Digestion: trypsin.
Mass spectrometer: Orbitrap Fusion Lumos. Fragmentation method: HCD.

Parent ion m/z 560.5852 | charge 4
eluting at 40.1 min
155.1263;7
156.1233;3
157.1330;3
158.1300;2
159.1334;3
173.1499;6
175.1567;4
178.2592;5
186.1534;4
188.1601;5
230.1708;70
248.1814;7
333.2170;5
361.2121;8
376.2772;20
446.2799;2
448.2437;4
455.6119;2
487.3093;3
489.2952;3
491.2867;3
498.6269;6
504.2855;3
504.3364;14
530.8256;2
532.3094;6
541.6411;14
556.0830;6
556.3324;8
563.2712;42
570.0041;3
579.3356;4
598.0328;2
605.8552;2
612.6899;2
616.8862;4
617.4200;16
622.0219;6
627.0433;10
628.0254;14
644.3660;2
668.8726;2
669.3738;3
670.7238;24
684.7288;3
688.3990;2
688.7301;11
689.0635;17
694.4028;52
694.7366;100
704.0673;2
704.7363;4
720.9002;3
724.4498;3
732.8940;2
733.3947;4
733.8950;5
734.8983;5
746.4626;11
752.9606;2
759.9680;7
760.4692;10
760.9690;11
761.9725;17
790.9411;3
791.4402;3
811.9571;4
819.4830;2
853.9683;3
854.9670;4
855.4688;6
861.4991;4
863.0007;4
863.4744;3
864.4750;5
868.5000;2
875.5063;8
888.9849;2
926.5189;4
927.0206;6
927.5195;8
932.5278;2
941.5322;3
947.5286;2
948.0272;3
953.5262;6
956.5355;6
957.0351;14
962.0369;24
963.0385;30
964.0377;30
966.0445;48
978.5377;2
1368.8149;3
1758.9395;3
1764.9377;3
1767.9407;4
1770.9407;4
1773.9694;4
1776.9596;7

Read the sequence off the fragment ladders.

The neutral mass of the precursor (m/z 560.5852, 4+) is 2238.312 Da.

We read the y series from the C-terminus, starting from water plus a proton (19.018):
y1 376.2772: +357.2594 = K(+229.16)
y2 504.3364: +128.0592 = Q
y3 617.4200: +113.0836 = L/I
y4 746.4626: +129.0426 = E
y5 875.5063: +129.0437 = E
The gap from the last y ion to the whole peptide (MH+) is 1363.81, which corresponds to a gap that this step does not resolve

b ladder as read from the N-terminus, with a proton (1.007) as the base:
b1 361.2121: +360.2048 = M with the terminal +229.16
b2 448.2437: +87.0316 = S
b3 563.2712: +115.0275 = D

b 563.2712 plus y 875.5063 differs from the neutral mass plus two protons by 801.55 = a gap that this step does not resolve

So far the sequence reads [TMT6plex]-MSD(801.55 Da)EELQK[TMT6plex], with masses in place of the unread parts. Leu and Ile weigh the same, so both are written L.

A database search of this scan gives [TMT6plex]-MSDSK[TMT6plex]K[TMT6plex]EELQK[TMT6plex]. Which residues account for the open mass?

801.55 = SK[TMT6plex]K[TMT6plex] (calculated 801.548)
Total: 2238.306 Da calculated, 2238.312 Da from the precursor.

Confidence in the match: almost certain
What each peak is:
ion	m/z
cleaved tag	230.1708
b3	563.2712
y1	376.2772
y3	617.4200
b8+++	541.6411
y2	504.3364
y4	746.4626
y10+++	627.0433
p-NH3++++	556.3324
y5	875.5063
b1	361.2121
b7+++	498.6269
b10+++	622.0219
p-H2O++++	556.0830
a1	333.2170
b2	448.2437
y6++	616.8862
b8++	811.9571
b9+++	579.3356
y2-NH3	487.3093
b5++	504.2855
y9+++	598.0328
b10++	932.5278
b9++	868.5000
b6+++	455.6119